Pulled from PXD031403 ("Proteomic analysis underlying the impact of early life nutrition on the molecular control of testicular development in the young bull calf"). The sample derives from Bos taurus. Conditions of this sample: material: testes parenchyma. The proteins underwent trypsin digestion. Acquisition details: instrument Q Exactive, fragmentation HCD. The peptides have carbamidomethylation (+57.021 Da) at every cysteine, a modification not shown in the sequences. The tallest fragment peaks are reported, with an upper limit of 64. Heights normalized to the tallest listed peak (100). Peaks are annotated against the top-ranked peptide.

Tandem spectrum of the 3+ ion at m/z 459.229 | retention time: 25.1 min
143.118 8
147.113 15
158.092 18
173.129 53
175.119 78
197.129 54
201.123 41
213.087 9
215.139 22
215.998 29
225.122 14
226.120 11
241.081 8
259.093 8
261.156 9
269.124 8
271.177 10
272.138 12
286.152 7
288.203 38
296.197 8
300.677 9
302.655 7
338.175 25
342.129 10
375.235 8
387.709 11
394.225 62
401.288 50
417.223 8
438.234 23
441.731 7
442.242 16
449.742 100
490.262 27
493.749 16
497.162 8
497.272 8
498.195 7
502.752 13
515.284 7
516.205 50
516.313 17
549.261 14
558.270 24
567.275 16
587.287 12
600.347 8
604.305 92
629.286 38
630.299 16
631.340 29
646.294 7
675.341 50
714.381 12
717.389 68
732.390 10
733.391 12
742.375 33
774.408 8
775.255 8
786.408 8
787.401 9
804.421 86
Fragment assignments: 147.11 is y1 | 215.14 is a2 | 225.12 is b2-H2O | 302.66 is y5++ | 338.18 is y6++ | 387.71 is y7++ | 438.23 is y8++ | 493.75 is y9-H2O++ | 502.75 is y9++ | 549.26 is b10-NH3++ | 558.27 is y10-H2O++ | 567.28 is y10++ | 604.31 is y5 | 675.34 is y6 | 774.41 is y7
Shortlist: {"ELEETVAGERDK": "firm, 99%"}
Elemental formula: C56H94N16O24
Monoisotopic mass: 1374.6627 Da
Intensity explained: 23%
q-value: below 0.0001
Protein: Lamin-B2 (LMNB2, F1MJI7)
Location: 341-352
Organism: Bos taurus
Precursor neutral mass: 1374.665 Da
Probably mixed in: DHEDYDPQTVR [z=3] - 175.12 is y1 | 375.24 is y3 | 497.16 is b4 | 600.35 is y5 | 775.26 is b6